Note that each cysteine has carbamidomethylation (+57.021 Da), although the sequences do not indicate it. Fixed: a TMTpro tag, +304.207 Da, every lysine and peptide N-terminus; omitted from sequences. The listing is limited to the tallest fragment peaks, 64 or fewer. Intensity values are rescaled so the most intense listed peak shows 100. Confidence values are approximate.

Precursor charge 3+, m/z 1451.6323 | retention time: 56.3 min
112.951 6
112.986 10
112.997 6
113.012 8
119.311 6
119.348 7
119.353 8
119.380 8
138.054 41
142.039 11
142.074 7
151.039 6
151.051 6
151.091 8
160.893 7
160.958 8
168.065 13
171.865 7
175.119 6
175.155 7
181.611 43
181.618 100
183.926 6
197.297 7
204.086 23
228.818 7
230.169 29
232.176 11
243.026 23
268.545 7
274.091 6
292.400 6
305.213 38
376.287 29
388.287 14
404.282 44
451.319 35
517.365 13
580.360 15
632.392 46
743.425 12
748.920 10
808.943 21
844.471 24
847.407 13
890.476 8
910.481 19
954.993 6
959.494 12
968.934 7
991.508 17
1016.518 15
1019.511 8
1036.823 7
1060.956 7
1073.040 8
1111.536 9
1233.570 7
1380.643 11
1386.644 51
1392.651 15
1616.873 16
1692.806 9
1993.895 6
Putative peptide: VLDEEGS[+79.9663]EREFDEDS[+79.9663]DEKEEEEDTYEK, fairly high
Mods: phosphorylation on S7 and phosphorylation on S15 | Molecular formula: C158[13C]21H275N35[15N]6O79P2 | Theoretical neutral mass: 4351.8764 Da | Precursor mass error: -0.3 ppm | Share of listed intensity explained: 31% | Backbone bonds with an ion: 9 of 26 | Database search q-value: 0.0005 | From protein: 17S U2 SnRNP complex component HTATSF1 (HTATSF1, O43719) | Residues: 610-636 | Organism: Homo sapiens | Observed mass: 4351.875 Da | Order taken from the database: G6-E22
Explained peaks: 305.213: intact tag | 376.287: a_1 | 404.282: b_1 | 451.319: y_1 | 517.365: b_2 | 580.360: y_2 | 632.392: b_3 | 743.425: y_3 | 844.471: y_4 | 890.476: b_5 | 959.494: y_5 | 968.934: b_14-H3PO4++ | 1016.518: b_7-H3PO4 | 1692.806: b_12-H3PO4

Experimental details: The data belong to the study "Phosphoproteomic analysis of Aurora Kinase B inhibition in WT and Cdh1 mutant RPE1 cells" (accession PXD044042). Species of origin: Homo sapiens. Sample details: strain: RPE1; material: cells; tmt mix: wild type and Cdh1 mutant, barasertib and untreated. The sample was digested using trypsin. Spectra were acquired by HCD fragmentation; the instrument was Orbitrap Eclipse.